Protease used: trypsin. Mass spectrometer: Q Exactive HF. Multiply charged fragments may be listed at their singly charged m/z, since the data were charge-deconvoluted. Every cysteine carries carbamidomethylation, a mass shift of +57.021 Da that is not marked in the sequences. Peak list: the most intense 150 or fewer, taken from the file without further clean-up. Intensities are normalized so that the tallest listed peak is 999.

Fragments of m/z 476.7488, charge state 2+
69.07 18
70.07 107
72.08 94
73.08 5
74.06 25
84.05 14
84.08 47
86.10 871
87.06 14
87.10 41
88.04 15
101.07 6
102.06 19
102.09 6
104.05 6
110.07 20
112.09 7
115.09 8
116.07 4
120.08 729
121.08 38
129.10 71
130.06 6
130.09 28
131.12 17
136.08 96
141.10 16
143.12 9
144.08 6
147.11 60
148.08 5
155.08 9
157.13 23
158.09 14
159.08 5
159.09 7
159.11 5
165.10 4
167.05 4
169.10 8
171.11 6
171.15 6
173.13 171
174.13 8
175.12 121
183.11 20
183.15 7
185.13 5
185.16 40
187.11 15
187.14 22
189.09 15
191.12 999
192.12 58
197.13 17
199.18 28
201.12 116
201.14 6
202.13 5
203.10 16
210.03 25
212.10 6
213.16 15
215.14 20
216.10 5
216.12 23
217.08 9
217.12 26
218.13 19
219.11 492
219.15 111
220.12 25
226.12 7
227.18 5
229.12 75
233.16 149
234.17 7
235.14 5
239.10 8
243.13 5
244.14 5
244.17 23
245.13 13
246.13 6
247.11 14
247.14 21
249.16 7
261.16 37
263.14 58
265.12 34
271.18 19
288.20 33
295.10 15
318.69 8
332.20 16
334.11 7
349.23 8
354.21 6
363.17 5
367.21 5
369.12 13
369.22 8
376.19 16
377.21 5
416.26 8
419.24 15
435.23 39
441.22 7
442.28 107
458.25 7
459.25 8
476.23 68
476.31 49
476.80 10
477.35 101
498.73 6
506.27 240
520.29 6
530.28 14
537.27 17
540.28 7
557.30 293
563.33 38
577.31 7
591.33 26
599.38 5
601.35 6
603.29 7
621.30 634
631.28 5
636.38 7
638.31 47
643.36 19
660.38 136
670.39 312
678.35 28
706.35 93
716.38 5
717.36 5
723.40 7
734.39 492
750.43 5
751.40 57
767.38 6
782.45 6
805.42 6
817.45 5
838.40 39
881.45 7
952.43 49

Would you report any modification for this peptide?
Yes, namely oxidation on M6.

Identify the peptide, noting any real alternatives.
AFIDAM[Oxidation]IR
Est. probability: 99%

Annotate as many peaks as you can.
y1 (175.12), y2 (288.20), y3 (435.23), y4 (506.27), y5 (621.30), y6 (734.39), y7 (881.45), b2 (219.11), b3 (332.20), y1-NH3 (158.09), y2-NH3 (271.18), y4-CH4SO (442.28), y4-NH3++ (245.13), y5-CH4SO (557.30), y5-H2O (603.29), y6-CH4SO (670.39), y6-H2O (716.38), y6-NH3 (717.36), y7-CH4SO (817.45), a2 (191.12), int(ID-CO) (201.12), int(ID) (229.12), int(FI-CO) (233.16), int(FI) (261.16), int(DAM[Oxidation]) (334.11), int(FID) (376.19), imm L/I (86.10), imm D (88.04), imm M (104.05), imm R-NH3 (112.09), imm F (120.08), imm L/I isotope (87.10), imm F isotope (121.08), a2 isotope (192.12), int(ID-CO) isotope (202.13), b2 isotope (220.12), int(FI-CO) isotope (234.17)

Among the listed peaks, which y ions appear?
y1, y2, y3, y4, y5, y6 and y7.

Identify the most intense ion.
The m/z 191.12 peak is a2, meaning the first 2 residues (AF), charge 1+, minus CO.